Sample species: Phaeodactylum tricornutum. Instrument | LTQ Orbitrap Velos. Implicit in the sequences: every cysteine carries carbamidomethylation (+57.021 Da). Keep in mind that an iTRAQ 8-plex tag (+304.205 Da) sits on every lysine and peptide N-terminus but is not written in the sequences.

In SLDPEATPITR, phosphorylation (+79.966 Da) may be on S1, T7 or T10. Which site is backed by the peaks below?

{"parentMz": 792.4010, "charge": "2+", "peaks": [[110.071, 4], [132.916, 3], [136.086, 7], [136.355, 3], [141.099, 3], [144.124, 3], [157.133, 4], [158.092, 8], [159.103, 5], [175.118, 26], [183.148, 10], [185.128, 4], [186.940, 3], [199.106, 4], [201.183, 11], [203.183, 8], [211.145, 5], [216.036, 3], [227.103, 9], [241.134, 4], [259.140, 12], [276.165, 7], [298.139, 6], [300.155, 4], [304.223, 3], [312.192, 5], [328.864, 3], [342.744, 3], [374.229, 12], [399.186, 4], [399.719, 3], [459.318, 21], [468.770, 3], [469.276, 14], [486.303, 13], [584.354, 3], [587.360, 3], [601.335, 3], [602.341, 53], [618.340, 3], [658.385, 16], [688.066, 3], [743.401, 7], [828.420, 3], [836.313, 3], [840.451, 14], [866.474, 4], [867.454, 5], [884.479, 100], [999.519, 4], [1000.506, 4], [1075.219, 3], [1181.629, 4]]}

When tested against y6 at 658.385, y8 at 884.479 and y9 at 999.519, the placement at S1 holds and the placement at T7 does not. S1, not T10, is consistent with y4 at 486.303, y6 at 658.385 and y8 at 884.479. The modification is assigned to S1: S[Phospho]LDPEATPITR.

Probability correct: 0.99
Explained peaks:
y1 175.118
y2 276.165
y4 486.303
y6 658.385
y8 884.479
y9 999.519
y1-NH3 158.092
y2-NH3 259.140
y4-NH3 469.276
y8-H2O 866.474
y8-NH3 867.454
b3-H3PO4 602.341
b7-H3PO4 1000.506
precursor-H3PO4++ 743.401
internal PI-CO 183.148
internal TP 199.106
internal PI 211.145
internal PE 227.103
internal PEA 298.139
internal TPI 312.192
internal PEAT 399.186